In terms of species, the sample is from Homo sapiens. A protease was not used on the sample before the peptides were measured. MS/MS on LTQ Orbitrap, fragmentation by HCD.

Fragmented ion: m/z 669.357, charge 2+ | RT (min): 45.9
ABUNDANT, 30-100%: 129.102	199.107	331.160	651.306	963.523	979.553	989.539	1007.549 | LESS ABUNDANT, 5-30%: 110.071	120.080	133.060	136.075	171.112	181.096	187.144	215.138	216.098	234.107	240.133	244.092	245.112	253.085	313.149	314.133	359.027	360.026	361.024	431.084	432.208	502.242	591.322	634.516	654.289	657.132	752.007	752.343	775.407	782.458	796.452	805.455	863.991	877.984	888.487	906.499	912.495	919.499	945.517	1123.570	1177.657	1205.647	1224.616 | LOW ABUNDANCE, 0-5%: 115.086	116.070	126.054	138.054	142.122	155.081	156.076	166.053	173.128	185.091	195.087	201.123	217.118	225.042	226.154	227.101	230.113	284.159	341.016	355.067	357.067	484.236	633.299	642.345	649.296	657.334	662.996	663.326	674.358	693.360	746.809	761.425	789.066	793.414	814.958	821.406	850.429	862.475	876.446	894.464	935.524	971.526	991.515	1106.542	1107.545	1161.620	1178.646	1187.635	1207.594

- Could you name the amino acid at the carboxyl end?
  N = asparagine.

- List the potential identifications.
  ITGYRITTTPTN, probability 0.99

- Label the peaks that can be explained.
  133.060: y1, 136.075: imm(Y), 187.144: a2, 215.138: b2, 216.098: y2-18, 234.107: y2, 313.149: y3-18, 314.133: y3-17, 331.160: y3, 432.208: y4, 591.322: b5, 805.455: b7, 888.487: b8-18, 906.499: b8, 979.553: a9, 989.539: b9-18, 1007.549: b9, 1106.542: y10-17, 1107.545: y10-17 iso1, 1123.570: y10, 1177.657: a11, 1187.635: b11-18, 1205.647: b11, 1207.594: y11-17, 1224.616: y11